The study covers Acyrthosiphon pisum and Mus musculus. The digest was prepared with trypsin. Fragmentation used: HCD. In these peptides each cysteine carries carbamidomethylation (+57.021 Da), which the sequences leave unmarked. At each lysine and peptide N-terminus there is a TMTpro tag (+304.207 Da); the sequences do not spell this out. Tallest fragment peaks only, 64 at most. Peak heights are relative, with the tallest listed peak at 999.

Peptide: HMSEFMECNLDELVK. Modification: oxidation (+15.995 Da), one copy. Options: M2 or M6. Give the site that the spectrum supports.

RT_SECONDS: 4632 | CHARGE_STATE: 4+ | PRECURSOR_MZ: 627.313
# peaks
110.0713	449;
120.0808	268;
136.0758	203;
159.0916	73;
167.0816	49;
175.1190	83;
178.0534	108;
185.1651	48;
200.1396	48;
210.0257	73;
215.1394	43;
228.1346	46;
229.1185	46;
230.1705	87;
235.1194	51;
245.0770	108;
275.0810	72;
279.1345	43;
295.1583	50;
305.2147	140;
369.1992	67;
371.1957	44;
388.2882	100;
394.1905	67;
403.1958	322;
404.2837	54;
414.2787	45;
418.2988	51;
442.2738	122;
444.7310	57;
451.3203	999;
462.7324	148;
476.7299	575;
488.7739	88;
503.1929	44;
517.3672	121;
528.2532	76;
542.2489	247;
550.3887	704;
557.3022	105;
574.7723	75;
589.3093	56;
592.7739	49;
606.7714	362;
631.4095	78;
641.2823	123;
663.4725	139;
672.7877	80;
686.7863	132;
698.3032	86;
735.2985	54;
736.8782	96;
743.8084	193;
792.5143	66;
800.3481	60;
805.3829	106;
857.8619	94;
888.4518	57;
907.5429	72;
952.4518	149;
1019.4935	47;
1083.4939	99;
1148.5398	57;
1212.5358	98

The modified residue is M2: HM[Oxidation]SEFMECNLDELVK. Take b4++ at 403.1958, b5++ at 476.7299 and b5 at 952.4518: this evidence fits M2 and not M6.

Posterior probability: 0.99
Fragment matches: 451.3203 is y1, 550.3887 is y2, 476.7299 is b5++, 110.0713 is immonium H, 606.7714 is b7++, 403.1958 is b4++, 120.0808 is immonium F, 542.2489 is b6++, 743.8084 is b9++, 952.4518 is b5, 305.2147 is tag ion, 663.4725 is y3, 686.7863 is b8++, 442.2738 is b1, 245.0770 is int DE, 805.3829 is b4, 1083.4939 is b6, 1212.5358 is b7, 857.8619 is b11++, 275.0810 is int CN, 907.5429 is y5, 394.1905 is b4-H2O++, 792.5143 is y4, 800.3481 is b10++, 888.4518 is b5-CH4SO, 1148.5398 is b7-CH4SO, 589.3093 is b2, 735.2985 is b9-NH3++, 295.1583 is b2++, 200.1396 is int NL-CO, 1019.4935 is b6-CH4SO, 228.1346 is int NL, 229.1185 is int LD, 414.2787 is a1, 503.1929 is int CNLD